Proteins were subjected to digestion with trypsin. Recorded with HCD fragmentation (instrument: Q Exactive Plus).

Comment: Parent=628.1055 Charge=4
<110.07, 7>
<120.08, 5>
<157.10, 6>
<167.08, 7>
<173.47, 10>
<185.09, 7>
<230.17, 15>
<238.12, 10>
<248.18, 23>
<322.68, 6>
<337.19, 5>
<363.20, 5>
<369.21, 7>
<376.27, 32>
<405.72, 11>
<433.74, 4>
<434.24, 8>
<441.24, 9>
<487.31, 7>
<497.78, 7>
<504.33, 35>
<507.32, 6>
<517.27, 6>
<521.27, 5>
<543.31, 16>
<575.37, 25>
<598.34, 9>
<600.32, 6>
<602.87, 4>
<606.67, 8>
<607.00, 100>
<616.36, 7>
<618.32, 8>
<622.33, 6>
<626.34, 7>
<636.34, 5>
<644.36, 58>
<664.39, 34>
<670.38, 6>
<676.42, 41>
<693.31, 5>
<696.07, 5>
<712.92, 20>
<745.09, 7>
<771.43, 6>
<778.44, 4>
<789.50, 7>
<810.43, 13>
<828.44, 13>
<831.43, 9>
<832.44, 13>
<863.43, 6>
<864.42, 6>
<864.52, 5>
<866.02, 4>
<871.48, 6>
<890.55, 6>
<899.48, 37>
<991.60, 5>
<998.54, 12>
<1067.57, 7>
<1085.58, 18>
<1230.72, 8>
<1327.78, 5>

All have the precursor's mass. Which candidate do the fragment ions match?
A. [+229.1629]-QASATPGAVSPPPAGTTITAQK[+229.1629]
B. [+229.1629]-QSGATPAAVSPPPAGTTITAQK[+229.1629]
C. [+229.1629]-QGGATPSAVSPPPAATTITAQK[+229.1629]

C: [+229.1629]-QGGATPSAVSPPPAATTITAQK[+229.1629]. Counting the matched b and y ions gives 7 for A, 8 for B and 17 for C.

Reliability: confident, 99%
What each peak is: b5 = 644.36 | y4 = 676.42 | b8 = 899.48 | y2 = 504.33 | y11(2+) = 664.39 | y1 = 376.27 | y3 = 575.37 | y12(2+) = 712.92 | b10 = 1085.58 | b4 = 543.31 | cleaved tag = 230.17 | b7 = 828.44 | b7-18 = 810.43 | b9 = 998.54 | y10 = 1230.72 | int. PPPAA = 434.24 | b10-18 = 1067.57 | int. PS = 185.09 | b5-18 = 626.34 | int. PS-18 = 167.08 | a5 = 616.36 | y5 = 789.50 | y2-17 = 487.31 | int. PS-28 = 157.10 | y6 = 890.55 | a8 = 871.48 | y7 = 991.60 | y11 = 1327.78 | int. PPAA = 337.19 | int. PPPA = 363.20